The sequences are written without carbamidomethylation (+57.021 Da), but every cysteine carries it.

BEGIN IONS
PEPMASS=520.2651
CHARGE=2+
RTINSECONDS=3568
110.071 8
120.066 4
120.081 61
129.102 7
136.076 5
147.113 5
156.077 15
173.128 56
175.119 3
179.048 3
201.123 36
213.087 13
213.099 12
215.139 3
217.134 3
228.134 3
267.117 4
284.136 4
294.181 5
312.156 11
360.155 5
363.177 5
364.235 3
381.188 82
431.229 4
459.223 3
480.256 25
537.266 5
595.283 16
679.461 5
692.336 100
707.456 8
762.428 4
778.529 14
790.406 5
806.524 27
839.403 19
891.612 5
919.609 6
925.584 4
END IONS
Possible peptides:
1. SIFPDVPAGH: 99%
Modified residues: none; Chemical formula: C48H70N12O14; Precursor mass error: +2.1 ppm; Bonds covered: 8 of 9; Neutral mass: 1038.516 Da; Cleavage: one end was not made by the enzyme
Peaks accounted for:
- 156.077: y1
- 213.099: y2
- 284.136: y3
- 381.188: y4
- 480.256: y5
- 595.283: y6
- 692.336: y7
- 839.403: y8
- 201.123: b2
- 363.177: y4-H2O
- 173.128: a2
- 213.087: PD internal
- 312.156: PDV internal
- 360.155: FPD internal
- 459.223: FPDV internal
- 537.266: PDVPAG internal
- 110.071: imm H
- 120.081: imm F

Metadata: The proteins had been digested by trypsin. The instrument in this experiment was Orbitrap Exploris 480.